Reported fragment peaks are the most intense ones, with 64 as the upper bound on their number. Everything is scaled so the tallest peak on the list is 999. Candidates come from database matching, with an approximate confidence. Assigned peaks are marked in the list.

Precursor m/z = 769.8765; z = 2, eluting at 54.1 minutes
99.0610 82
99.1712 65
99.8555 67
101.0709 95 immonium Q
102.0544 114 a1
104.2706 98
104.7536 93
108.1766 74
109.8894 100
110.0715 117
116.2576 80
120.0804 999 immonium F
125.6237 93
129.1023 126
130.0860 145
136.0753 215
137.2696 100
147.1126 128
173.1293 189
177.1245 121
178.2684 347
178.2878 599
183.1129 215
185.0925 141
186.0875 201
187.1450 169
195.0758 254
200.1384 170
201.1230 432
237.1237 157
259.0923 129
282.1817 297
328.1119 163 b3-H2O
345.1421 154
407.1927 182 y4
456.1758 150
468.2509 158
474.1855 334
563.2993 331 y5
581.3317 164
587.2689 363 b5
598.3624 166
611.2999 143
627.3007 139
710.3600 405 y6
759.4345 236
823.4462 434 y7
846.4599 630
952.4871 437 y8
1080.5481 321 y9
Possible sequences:
1) ETDLQELFRPFGS (99%)
Modified residues: none
Theoretical neutral mass: 1537.7413 Da
Matched intensity: 35%
Cleavages seen: 6 of 12
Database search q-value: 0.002
Observed mass: 1537.738 Da
Specificity: one end was not made by the enzyme
Order not fixed by the main ion series: E1-L4, P10-S13

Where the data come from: The sample was sourced from Homo sapiens. Sample conditions: material: conditioned medium; strain: follower subpopulation. Protein cleavage by trypsin. Instrument: Thermo Orbitrap Fusion Lumos Tribrid (fragmentation by HCD).